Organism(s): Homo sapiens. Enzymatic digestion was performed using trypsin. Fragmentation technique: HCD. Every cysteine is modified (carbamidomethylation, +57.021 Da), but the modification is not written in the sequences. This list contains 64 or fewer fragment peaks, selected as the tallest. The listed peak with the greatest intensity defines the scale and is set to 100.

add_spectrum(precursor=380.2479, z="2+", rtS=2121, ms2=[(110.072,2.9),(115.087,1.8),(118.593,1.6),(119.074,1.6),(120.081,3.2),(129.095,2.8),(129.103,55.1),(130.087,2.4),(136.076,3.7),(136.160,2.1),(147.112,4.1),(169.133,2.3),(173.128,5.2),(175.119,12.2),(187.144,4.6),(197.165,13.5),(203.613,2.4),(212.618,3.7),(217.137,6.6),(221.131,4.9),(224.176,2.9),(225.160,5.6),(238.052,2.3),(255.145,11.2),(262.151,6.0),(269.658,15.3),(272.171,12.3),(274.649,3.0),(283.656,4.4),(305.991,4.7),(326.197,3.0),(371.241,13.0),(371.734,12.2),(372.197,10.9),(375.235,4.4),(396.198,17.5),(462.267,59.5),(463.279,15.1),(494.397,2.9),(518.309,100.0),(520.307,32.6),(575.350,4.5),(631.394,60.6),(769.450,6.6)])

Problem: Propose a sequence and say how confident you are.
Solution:
1) KLFVPR [confident]

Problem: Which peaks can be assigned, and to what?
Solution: 518.309: y4 | 631.394: y5 | 371.241: y3 | 272.171: y2 | 371.734: prec-NH3(2+) | 175.119: y1 | 255.145: y2-NH3 | 225.160: b2-NH3 | 120.081: imm F | 224.176: b2-H2O

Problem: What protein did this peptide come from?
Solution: Glycogen phosphorylase, liver form (PYGL, P06737), residues 597 to 602.